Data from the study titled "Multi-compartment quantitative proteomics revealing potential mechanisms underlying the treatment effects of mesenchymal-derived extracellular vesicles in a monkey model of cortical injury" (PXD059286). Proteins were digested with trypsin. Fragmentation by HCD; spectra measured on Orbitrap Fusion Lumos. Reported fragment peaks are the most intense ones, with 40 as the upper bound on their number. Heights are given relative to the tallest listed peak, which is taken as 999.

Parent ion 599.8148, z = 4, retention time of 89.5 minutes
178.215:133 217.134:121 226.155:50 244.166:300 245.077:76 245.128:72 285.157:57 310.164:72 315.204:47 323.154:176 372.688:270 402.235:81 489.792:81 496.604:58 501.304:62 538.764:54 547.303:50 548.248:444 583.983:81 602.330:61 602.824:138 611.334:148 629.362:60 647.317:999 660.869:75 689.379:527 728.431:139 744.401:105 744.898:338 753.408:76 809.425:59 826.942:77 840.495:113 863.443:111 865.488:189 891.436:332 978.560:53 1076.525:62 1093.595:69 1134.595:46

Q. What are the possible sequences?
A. FREDVPFQGVQDLHVQVSAPK
Estimated confidence: secure

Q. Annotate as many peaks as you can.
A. 647.317 [b5+], 689.379 [y13++], 548.248 [b4+], 744.898 [y14-NH3++], 891.436 [b7+], 244.166 [y2+], 372.688 [b6++], 865.488 [y8+], 611.334 [y11++], 728.431 [y7+], 602.824 [y11-NH3++], 217.134 [int(PF-CO)], 863.443 [a7+], 744.401 [y14-H2O++], 583.983 [y16+++], 489.792 [y9++], 402.235 [y4+], 826.942 [y15++], 753.408 [y14++], 245.077 [int(ED)], 660.869 [y12++], 245.128 [int(PF)], 1093.595 [y10+], 1076.525 [b9+], 501.304 [y5+], 602.330 [y11-H2O++], 629.362 [y6+], 285.157 [int(QGV)], 538.764 [b9++], 547.303 [y10++], 226.155 [y2-H2O+], 315.204 [y3+]

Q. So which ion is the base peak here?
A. m/z 647.317 is labelled b5+, which refers to the first 5 residues (FREDV), charge 1+.

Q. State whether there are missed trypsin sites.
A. 1 missed, following R2.

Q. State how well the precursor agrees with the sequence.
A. Calc. m/z 599.8144, error +0.7 ppm.